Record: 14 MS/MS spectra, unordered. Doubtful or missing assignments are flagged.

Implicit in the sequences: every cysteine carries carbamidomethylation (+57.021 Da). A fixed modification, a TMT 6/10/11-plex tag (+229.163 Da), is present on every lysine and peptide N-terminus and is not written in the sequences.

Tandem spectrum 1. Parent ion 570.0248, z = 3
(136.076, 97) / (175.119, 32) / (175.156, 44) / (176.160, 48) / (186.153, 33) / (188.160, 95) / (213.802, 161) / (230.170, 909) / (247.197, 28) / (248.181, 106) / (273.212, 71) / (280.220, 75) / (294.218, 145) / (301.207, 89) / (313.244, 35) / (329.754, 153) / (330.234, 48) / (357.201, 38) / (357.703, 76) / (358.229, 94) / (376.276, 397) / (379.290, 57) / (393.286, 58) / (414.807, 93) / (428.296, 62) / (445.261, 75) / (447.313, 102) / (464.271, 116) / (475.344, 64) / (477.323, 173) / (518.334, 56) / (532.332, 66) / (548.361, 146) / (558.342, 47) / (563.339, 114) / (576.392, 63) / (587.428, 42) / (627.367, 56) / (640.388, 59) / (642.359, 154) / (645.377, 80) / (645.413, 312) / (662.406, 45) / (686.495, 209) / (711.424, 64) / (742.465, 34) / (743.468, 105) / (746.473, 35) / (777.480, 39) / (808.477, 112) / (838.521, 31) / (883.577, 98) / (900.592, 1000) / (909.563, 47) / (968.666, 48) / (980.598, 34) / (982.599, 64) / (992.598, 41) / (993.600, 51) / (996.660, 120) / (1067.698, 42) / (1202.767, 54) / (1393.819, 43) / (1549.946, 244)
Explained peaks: 376.276 (y1) | 447.313 (y2) | 548.361 (y3) | 645.413 (y4) | 808.477 (y5) | 587.428 (b1) | 294.218 (b1++) | 686.495 (b2) | 393.286 (b3++) | 900.592 (b4) | 532.332 (b5++) | 136.076 (Imm-Y) | 230.170 (cleaved tag)
Suggested sequence: KVVDYPTAK (prob. 99%)
Modifications: only the fixed ones; Monoisotopic mass: 1707.0539 Da; Backbone bonds with an ion: 8 of 8; Neutral mass: 1707.053 Da; Residues whose order the peaks leave open: none

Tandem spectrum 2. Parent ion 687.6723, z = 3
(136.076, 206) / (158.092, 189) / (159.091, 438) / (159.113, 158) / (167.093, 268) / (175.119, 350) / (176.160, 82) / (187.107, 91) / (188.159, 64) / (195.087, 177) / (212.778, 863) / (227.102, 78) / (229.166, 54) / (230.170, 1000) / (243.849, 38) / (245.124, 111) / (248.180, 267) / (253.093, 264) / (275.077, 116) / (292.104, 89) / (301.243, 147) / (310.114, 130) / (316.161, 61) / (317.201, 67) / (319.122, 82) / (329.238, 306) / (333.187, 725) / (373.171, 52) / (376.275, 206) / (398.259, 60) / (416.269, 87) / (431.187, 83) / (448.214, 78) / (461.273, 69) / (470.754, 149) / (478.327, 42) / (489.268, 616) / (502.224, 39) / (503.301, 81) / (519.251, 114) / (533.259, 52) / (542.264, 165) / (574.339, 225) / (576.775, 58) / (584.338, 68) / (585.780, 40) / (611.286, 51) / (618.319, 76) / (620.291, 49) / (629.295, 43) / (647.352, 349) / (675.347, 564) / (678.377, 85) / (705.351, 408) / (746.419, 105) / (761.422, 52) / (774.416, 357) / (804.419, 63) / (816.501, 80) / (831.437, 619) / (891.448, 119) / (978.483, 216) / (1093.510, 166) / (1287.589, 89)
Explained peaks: 175.119 (y1) | 333.187 (y3) | 448.214 (y4) | 519.251 (y5) | 618.319 (y6) | 705.351 (y7) | 804.419 (y8) | 891.448 (y9) | 978.483 (y10) | 1093.510 (y11) | 1287.589 (y13) | 329.238 (b1) | 489.268 (b2) | 675.347 (b3) | 774.416 (b4) | 831.437 (b5) | 542.264 (b7++) | 585.780 (b8++) | 629.295 (b9++) | 158.092 (y1-NH3) | 245.124 (y2-NH3) | 316.161 (y3-NH3) | 431.187 (y4-NH3) | 502.224 (y5-NH3) | 533.259 (b7-H2O++) | 576.775 (b8-H2O++) | 620.291 (b9-H2O++) | 301.243 (a1) | 461.273 (a2) | 647.352 (a3) | 746.419 (a4) | 159.113 (int SV-CO) | 167.093 (int GH-CO) | 187.107 (int SV) | 195.087 (int GH) | 253.093 (int HD) | 310.114 (int GHD) | 373.171 (int SVAD) | 159.091 (Imm-W) | 230.170 (cleaved tag)
Suggested sequence: VCWVGHDSSVSVADASR (prob. 99%)
Modifications: only the fixed ones; Monoisotopic mass: 2059.9948 Da; Backbone bonds with an ion: 15 of 16; Neutral mass: 2059.995 Da; Residues whose order the peaks leave open: A15-S16

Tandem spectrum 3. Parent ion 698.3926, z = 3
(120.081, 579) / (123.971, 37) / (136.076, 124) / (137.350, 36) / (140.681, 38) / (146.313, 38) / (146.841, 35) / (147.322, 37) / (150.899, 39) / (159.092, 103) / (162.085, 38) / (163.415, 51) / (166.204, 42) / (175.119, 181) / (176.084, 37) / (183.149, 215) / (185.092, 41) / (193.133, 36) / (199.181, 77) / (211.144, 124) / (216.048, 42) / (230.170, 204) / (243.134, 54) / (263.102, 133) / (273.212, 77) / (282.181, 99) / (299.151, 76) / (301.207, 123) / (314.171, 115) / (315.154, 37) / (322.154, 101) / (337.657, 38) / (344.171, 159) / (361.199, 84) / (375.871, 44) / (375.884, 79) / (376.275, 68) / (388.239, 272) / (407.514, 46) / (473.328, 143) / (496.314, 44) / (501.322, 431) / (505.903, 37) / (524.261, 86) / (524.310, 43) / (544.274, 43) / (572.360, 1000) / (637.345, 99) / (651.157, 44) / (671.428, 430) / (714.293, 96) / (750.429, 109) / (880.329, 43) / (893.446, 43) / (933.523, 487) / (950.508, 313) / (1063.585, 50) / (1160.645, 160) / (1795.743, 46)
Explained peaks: nothing assigned
Suggested sequence: no confident match
Neutral mass: 2092.156 Da

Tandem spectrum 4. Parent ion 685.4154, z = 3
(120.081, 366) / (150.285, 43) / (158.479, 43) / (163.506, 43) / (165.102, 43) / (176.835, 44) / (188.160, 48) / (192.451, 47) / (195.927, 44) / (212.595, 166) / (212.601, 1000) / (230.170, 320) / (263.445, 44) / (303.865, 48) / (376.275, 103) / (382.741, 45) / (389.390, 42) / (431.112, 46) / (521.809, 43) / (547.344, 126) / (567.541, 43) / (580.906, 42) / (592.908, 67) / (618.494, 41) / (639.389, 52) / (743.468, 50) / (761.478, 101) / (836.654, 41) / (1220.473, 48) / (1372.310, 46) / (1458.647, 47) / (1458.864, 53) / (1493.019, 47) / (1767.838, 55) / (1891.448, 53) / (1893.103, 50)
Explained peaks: nothing assigned
Suggested sequence: unidentified
Neutral mass: 2053.224 Da

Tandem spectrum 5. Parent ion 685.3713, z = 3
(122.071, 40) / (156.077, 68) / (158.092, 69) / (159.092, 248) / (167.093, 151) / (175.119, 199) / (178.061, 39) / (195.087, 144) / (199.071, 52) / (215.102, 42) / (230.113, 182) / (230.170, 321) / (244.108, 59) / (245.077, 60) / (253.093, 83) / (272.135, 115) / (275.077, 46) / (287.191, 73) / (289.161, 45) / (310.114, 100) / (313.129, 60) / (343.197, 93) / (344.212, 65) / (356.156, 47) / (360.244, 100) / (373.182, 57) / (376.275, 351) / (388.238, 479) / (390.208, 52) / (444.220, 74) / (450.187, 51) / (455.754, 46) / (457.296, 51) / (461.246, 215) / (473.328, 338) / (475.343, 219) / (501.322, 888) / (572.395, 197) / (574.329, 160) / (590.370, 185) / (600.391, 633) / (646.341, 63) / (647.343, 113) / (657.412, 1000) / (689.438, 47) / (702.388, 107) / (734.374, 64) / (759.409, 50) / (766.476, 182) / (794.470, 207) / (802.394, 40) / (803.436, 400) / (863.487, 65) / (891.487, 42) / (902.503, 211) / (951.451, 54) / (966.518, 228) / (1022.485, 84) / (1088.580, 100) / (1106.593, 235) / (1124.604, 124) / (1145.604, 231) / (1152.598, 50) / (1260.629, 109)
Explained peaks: nothing assigned
Suggested sequence: none found
Neutral mass: 2053.092 Da

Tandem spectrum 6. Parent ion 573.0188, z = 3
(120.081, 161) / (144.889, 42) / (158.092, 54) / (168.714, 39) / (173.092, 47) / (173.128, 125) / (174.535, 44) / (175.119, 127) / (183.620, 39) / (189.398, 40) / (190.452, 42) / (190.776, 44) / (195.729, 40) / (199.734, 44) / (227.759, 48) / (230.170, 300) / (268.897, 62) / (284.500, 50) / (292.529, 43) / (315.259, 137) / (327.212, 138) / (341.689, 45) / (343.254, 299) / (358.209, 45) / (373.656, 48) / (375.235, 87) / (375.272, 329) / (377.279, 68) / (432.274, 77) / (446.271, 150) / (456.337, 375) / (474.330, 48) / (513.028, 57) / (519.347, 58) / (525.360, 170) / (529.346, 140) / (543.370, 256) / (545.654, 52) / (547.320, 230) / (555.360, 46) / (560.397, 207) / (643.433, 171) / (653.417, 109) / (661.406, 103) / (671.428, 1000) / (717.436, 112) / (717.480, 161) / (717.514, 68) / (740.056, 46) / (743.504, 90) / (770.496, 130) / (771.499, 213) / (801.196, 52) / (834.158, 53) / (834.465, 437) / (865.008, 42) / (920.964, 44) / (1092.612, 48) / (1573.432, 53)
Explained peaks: 175.119 (y1) | 375.235 (y3) | 446.271 (y4) | 547.320 (y5) | 834.465 (y8) | 343.254 (b1) | 456.337 (b2) | 543.370 (b3) | 671.428 (b4) | 158.092 (y1-NH3) | 358.209 (y3-NH3) | 525.360 (b3-H2O) | 653.417 (b4-H2O) | 315.259 (a1) | 643.433 (a4) | 173.092 (int TA) | 230.170 (cleaved tag)
Suggested sequence: LISQIVSSITASLR (prob. 98%)
Modifications: only the fixed ones; Monoisotopic mass: 1716.0348 Da; Backbone bonds with an ion: 9 of 13; Neutral mass: 1716.035 Da; Residues whose order the peaks leave open: I5-V6, S7-I9, S12-L13

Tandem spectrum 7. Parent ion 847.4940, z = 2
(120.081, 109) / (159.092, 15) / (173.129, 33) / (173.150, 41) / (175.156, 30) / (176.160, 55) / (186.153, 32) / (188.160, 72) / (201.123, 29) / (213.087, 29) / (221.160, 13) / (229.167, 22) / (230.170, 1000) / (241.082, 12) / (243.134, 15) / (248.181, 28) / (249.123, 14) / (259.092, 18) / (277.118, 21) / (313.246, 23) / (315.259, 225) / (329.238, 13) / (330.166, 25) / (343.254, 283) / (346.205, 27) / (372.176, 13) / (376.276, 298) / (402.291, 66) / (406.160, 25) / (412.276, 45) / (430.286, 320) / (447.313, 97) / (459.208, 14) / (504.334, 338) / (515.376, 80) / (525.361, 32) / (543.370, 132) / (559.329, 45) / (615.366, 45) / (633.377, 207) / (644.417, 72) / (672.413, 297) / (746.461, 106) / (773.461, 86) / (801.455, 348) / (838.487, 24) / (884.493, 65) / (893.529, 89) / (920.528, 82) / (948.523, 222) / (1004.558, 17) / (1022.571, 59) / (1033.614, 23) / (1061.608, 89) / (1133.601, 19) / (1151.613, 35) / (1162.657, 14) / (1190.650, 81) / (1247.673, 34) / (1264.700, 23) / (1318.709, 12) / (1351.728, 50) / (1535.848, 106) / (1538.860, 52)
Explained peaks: 376.276 (y1) | 447.313 (y2) | 504.334 (y3) | 633.377 (y4) | 746.461 (y5) | 893.529 (y6) | 1022.571 (y7) | 1151.613 (y8) | 1264.700 (y9) | 1351.728 (y10) | 343.254 (b1) | 430.286 (b2) | 543.370 (b3) | 672.413 (b4) | 801.455 (b5) | 948.523 (b6) | 1061.608 (b7) | 1190.650 (b8) | 1247.673 (b9) | 1318.709 (b10) | 615.366 (y4-H2O) | 1004.558 (y7-H2O) | 1133.601 (y8-H2O) | 412.276 (b2-H2O) | 525.361 (b3-H2O) | 315.259 (a1) | 402.291 (a2) | 515.376 (a3) | 644.417 (a4) | 773.461 (a5) | 920.528 (a6) | 1033.614 (a7) | 1162.657 (a8) | 838.487 (precursor-H2O++) | 173.129 (int SL-CO) | 201.123 (int SL) | 241.082 (int EE-H2O) | 243.134 (int LE) | 249.123 (int EF-CO) | 259.092 (int EE) | 277.118 (int EF) | 330.166 (int SLE) | 372.176 (int LEE) | 406.160 (int EEF) | 459.208 (int SLEE) | 120.081 (Imm-F) | 230.170 (cleaved tag)
Suggested sequence: LSLEEFIEGAK (prob. 99%)
Modifications: only the fixed ones; Monoisotopic mass: 1692.9704 Da; Backbone bonds with an ion: 10 of 10; Neutral mass: 1692.973 Da; Residues whose order the peaks leave open: none

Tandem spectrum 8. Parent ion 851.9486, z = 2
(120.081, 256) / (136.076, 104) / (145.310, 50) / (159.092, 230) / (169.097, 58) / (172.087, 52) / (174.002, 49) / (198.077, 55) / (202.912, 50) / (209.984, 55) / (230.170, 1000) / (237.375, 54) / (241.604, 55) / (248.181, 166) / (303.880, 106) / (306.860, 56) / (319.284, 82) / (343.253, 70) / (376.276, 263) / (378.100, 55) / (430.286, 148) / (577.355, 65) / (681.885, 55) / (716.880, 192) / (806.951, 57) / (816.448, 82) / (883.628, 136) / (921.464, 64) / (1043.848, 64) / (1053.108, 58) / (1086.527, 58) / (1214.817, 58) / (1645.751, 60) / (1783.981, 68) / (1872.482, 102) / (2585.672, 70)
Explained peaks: nothing assigned
Suggested sequence: unidentified
Neutral mass: 1701.883 Da

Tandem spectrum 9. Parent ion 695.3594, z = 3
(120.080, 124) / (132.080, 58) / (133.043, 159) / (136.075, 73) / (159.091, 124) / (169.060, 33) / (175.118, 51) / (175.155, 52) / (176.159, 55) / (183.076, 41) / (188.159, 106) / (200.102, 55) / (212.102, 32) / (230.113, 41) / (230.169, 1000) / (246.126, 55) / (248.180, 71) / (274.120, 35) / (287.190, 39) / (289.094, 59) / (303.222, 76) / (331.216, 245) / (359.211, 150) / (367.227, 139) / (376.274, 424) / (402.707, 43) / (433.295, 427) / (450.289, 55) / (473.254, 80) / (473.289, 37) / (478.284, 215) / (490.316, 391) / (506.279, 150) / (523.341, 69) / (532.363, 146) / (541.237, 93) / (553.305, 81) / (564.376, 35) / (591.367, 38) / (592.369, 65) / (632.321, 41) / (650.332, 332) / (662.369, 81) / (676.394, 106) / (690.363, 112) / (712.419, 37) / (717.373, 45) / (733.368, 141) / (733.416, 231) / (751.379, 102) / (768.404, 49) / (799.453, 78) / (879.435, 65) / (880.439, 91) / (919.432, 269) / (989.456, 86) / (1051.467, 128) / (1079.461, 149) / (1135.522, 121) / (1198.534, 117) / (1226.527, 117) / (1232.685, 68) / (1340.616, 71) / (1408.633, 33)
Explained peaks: nothing assigned
Suggested sequence: no confident match
Neutral mass: 2083.056 Da

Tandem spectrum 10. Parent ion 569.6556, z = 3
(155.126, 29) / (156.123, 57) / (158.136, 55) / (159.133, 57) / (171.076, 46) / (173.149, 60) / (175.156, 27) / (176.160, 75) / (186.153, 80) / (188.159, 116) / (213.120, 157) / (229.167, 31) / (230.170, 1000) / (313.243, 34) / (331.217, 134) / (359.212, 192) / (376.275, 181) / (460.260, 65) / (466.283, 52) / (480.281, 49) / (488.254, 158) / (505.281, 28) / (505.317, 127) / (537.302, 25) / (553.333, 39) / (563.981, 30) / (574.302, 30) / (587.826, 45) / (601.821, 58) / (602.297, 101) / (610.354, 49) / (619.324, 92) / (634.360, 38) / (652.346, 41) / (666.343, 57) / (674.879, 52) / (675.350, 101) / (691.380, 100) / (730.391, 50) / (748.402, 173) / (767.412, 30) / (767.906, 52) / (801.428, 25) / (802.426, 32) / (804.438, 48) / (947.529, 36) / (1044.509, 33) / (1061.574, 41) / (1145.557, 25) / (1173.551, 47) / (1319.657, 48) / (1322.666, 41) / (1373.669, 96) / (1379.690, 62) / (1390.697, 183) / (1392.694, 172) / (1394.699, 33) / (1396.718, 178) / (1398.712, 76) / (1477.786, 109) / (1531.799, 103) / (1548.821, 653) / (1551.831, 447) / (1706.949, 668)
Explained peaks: 376.275 (y1) | 505.317 (y2) | 634.360 (y3) | 691.380 (y4) | 748.402 (y5) | 553.333 (y6++) | 610.354 (y7++) | 674.879 (y8++) | 359.212 (b1) | 488.254 (b2) | 602.297 (b3) | 480.281 (b4++) | 537.302 (b6++) | 601.821 (b7++) | 666.343 (b8++) | 730.391 (y5-H2O) | 331.217 (a1) | 460.260 (a2) | 574.302 (a3) | 563.981 (precursor-NH3+++) | 1706.949 (precursor) | 230.170 (cleaved tag)
Suggested sequence: EENKGGEEK (prob. 99%)
Modifications: only the fixed ones; Monoisotopic mass: 1705.9455 Da; Backbone bonds with an ion: 8 of 8; Neutral mass: 1705.945 Da; Residues whose order the peaks leave open: none

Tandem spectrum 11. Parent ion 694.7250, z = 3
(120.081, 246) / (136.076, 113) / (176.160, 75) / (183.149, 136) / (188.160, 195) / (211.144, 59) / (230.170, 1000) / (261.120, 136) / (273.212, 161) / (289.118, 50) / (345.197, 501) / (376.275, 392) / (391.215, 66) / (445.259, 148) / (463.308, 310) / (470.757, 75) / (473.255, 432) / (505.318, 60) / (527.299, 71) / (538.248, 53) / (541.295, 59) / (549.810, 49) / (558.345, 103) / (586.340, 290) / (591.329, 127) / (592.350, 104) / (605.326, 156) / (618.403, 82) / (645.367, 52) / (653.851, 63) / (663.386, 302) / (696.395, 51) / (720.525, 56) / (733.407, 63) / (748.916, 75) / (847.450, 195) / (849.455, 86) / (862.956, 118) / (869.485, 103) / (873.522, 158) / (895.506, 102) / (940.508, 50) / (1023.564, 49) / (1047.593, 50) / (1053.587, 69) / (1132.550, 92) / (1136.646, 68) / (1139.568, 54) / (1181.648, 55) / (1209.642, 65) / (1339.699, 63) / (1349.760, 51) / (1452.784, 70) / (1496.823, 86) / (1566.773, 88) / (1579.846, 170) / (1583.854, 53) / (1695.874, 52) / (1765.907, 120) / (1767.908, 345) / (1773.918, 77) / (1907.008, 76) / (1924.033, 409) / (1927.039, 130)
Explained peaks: nothing assigned
Suggested sequence: no confident match
Neutral mass: 2081.153 Da

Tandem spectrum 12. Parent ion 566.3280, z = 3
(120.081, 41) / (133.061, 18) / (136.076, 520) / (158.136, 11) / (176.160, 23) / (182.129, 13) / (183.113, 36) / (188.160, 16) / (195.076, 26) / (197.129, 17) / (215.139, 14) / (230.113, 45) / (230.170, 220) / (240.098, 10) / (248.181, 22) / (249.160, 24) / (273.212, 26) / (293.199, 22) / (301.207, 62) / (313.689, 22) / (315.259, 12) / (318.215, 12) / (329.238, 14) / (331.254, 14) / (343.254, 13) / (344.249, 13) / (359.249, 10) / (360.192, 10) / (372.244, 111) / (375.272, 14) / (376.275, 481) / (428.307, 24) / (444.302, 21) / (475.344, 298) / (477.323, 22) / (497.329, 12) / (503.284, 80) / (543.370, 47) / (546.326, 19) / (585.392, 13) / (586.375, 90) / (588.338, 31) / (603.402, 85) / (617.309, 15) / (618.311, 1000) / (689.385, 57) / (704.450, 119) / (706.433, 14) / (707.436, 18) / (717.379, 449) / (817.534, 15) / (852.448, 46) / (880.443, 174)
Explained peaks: nothing assigned
Suggested sequence: unknown
Neutral mass: 1695.962 Da

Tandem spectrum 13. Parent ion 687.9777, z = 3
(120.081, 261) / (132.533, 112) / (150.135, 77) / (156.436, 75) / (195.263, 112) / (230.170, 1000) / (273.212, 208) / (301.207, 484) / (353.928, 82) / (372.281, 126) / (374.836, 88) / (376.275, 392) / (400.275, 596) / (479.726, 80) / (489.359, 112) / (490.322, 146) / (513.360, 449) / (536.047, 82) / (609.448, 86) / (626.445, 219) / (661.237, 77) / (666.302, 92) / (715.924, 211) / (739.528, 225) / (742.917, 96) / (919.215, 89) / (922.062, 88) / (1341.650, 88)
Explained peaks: nothing assigned
Suggested sequence: not identified
Neutral mass: 2060.911 Da

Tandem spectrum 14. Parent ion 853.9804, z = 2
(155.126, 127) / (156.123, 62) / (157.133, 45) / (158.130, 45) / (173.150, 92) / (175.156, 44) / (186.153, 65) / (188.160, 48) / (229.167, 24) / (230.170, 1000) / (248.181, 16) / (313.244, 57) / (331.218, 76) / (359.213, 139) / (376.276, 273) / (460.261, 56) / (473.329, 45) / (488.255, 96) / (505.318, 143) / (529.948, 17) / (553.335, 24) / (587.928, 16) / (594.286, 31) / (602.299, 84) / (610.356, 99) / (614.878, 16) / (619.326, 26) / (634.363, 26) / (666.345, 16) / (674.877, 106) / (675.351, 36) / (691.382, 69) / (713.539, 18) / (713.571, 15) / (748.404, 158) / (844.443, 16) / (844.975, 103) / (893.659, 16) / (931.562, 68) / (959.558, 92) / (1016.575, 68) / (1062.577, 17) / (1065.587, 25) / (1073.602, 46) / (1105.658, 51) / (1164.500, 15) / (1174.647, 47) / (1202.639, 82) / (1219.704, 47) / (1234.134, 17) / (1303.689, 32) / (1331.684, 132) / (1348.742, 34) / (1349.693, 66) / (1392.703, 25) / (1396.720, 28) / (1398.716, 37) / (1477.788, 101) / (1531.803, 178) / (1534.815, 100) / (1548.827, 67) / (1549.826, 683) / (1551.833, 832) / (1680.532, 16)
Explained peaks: 376.276 (y1) | 505.318 (y2) | 634.363 (y3) | 691.382 (y4) | 748.404 (y5) | 1105.658 (y6) | 553.335 (y6++) | 1219.704 (y7) | 610.356 (y7++) | 1348.742 (y8) | 674.877 (y8++) | 359.213 (b1) | 488.255 (b2) | 602.299 (b3) | 959.558 (b4) | 1016.575 (b5) | 1073.602 (b6) | 1202.639 (b7) | 1331.684 (b8) | 666.345 (b8++) | 331.218 (a1) | 460.261 (a2) | 931.562 (a4) | 1174.647 (a7) | 1303.689 (a8) | 844.975 (precursor-H2O++) | 230.170 (cleaved tag)
Suggested sequence: EENKGGEEK (prob. 98%)
Modifications: only the fixed ones; Monoisotopic mass: 1705.9455 Da; Backbone bonds with an ion: 8 of 8; Neutral mass: 1705.946 Da; Residues whose order the peaks leave open: none

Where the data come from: The digesting enzyme was trypsin. The instrument in this experiment was Q Exactive HF. Multiply charged fragments may be listed at their singly charged m/z, since the data were charge-deconvoluted.